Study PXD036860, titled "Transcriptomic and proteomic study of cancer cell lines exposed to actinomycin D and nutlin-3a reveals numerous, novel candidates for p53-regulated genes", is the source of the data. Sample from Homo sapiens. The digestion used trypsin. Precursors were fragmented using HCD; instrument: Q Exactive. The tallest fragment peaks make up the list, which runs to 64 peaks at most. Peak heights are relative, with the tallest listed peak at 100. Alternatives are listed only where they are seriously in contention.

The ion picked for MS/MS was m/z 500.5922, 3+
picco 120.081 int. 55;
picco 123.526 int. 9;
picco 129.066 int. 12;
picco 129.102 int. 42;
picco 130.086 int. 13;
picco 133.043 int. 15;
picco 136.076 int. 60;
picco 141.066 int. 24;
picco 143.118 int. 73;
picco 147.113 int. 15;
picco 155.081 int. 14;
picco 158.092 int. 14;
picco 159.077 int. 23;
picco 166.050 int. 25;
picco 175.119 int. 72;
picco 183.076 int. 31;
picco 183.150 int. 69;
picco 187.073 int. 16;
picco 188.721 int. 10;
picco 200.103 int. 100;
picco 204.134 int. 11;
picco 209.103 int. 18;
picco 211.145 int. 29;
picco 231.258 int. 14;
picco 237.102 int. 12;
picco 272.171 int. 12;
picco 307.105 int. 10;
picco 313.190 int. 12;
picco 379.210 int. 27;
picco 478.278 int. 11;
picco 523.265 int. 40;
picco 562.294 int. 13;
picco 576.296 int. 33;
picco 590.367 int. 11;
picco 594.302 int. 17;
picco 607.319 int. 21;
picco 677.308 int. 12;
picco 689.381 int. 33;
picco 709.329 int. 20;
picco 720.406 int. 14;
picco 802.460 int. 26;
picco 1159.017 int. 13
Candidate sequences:
- (cam)-IAHVELADAGQYR (prob. 50%)
- IAH(cam)VELADAGQYR (prob. 20%)
The fragments leave the site open.
Measured neutral mass: 1498.755 Da
Identified fragments (top candidate):
imm Y: 136.076
a1: 143.118
y1-NH3: 158.092
y1: 175.119
b3: 379.210
b4: 478.278
y4: 523.265
y5: 594.302
b5: 607.319
y6: 709.329
b6: 720.406